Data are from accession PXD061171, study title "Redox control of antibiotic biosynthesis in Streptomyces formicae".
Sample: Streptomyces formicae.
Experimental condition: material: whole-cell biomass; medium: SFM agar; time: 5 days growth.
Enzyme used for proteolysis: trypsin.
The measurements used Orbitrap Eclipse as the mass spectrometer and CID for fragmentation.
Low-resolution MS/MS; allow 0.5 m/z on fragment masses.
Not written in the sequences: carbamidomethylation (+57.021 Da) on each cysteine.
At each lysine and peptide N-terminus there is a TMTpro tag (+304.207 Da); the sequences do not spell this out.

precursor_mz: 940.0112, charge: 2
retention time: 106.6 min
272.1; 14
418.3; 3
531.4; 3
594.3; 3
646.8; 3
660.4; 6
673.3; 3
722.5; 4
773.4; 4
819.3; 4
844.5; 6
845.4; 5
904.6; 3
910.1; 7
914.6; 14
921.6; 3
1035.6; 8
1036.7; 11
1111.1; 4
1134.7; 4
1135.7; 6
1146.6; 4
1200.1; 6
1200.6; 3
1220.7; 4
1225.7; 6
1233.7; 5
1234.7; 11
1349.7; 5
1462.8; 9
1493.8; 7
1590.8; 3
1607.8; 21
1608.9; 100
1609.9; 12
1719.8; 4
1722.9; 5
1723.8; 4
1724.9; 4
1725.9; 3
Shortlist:
1) LLELFDVVGSDDPR [99%]
Mods: only the fixed ones; Calculated mass: 1878.0059 Da; Error: +1.0 ppm; Matched intensity: 25%; Protein: Thioredoxin domain-containing protein EC-YbbN (KY5_5545, A0A291QGI2); Location: 300-313; Measured neutral mass: 1878.008 Da; Stretches of unproven order: F5-D6, G9-D12, P13-R14
Explained peaks: 272.1 (y2 +PR) | 844.5 (y8) | 418.3 (b1 +L) | 531.4 (b2 +L) | 660.4 (b3 +E) | 773.4 (b4 +L) | 1035.6 (b6 +FD) | 1134.7 (b7 +V) | 1233.7 (b8 +V) | 1607.8 (b12) | 722.5 (y13-H2O²⁺) | 1590.8 (b12-NH3)